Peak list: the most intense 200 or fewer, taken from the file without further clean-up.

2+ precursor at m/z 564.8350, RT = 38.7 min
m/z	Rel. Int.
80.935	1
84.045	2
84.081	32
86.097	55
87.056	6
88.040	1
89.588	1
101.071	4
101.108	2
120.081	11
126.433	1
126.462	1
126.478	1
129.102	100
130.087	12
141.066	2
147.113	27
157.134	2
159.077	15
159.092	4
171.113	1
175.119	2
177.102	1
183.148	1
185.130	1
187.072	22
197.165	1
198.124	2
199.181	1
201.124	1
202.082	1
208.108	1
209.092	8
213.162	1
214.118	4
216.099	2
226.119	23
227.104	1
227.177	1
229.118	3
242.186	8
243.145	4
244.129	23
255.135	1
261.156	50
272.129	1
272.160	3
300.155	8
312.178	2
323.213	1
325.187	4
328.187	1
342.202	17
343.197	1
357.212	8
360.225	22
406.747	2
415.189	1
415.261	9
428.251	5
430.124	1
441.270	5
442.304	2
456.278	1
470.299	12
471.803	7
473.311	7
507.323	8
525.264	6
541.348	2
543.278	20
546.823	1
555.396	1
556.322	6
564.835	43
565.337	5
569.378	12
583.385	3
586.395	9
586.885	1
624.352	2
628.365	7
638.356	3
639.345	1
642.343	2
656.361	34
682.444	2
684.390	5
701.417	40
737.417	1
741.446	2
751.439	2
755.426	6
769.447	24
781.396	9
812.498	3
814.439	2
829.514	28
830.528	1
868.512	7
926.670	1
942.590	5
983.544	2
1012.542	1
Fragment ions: 147.113 is y1+, 261.156 is y2+, 360.225 is y3+, 473.311 is y4+, 586.395 is y5+, 701.417 is y6+, 829.514 is y7+, 415.261 is y7++, 471.803 is y8++, 507.323 is y9++, 187.072 is b2+, 300.155 is b3+, 428.251 is b4+, 543.278 is b5+, 656.361 is b6+, 769.447 is b7+, 868.512 is b8+, 129.102 is y1-H2O+, 130.087 is y1-NH3+, 243.145 is y2-H2O+, 244.129 is y2-NH3+, 343.197 is y3-NH3+, 456.278 is y4-NH3+, 684.390 is y6-NH3+, 406.747 is y7-NH3++, 525.264 is b5-H2O+, 638.356 is b6-H2O+, 751.439 is b7-H2O+, 88.040 is a1+, 159.077 is a2+, 272.160 is a3+, 628.365 is a6+, 556.322 is prec-NH3++, 564.835 is prec++, 157.134 is int. AL-CO, 185.130 is int. AL, 199.181 is int. II-CO, 201.124 is int. DI-CO, 213.162 is int. IV, 214.118 is int. VN, 227.177 is int. II, 229.118 is int. DI, 242.186 is int. LK, 342.202 is int. DII, 357.212 is int. LKD, 441.270 is int. DIIV, 470.299 is int. LKDI, 84.081 is K-NH3 immonium, 86.097 is L/I immonium, 87.056 is N immonium, 101.108 is K immonium, 565.337 is prec++ iso1
Best match: DALKDIIVNK [99%]
PTMs: none | Molecular formula: C50H89N13O16 | Calculated mass: 1127.6550 Da | Precursor mass error: +0.4 ppm | Cleavages seen: 9 of 9 | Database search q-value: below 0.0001 | Protein match: Pyrroloquinoline quinone-dependent pyranose dehydrogenase beta-propeller domain-containing protein (SMACR_09305, A0A8S8ZWW0) | Neutral mass: 1127.655 Da | Order not shown by the fragments: none

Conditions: Derived from Sordaria macrospora. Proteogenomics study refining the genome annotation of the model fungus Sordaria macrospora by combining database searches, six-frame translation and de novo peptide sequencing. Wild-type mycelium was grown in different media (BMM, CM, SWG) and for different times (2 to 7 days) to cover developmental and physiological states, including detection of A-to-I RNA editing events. The sample: strain: R19027 (wild type); genotype: wild type; genome: PRJNA391581; material: mycelium; time: 7 days; medium: BMM liquid medium; method: trypsin digestion, pH 8. Enzyme: trypsin.